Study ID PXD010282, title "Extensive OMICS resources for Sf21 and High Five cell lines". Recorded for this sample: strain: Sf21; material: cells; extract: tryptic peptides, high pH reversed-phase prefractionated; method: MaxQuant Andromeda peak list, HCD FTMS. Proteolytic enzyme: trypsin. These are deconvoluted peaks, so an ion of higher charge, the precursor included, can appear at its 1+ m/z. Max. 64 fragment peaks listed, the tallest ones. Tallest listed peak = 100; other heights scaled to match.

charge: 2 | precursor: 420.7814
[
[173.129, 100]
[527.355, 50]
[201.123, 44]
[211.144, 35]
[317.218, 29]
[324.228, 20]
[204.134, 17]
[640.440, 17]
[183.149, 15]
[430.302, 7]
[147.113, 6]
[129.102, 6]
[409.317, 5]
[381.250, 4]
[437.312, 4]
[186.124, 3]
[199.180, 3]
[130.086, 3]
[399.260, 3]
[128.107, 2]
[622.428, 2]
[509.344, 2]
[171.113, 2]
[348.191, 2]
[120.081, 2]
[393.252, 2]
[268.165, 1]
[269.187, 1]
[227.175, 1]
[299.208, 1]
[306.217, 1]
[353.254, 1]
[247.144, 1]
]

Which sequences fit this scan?
#1 SLLPLIGK: confident

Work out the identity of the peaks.
y1 +K 147.113, y2 +G 204.134, y3 +I 317.218, y4 +L 430.302, y5 +P 527.355, y6 +L 640.440, b2 +SL 201.123, y1-18 129.102, y1-17 130.086, y2-18 186.124, y3-18 299.208, b4-18 393.252, a2 173.129, int(IG) 171.113, int(LP-28) 183.149, int(LL-28) 199.180, int(LP) 211.144, int(LL) 227.175, int(LLP) 324.228, int(PLIG) 381.250, int(LLPL) 437.312

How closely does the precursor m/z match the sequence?
theoretical_mz=420.7813; error=+0.2 ppm.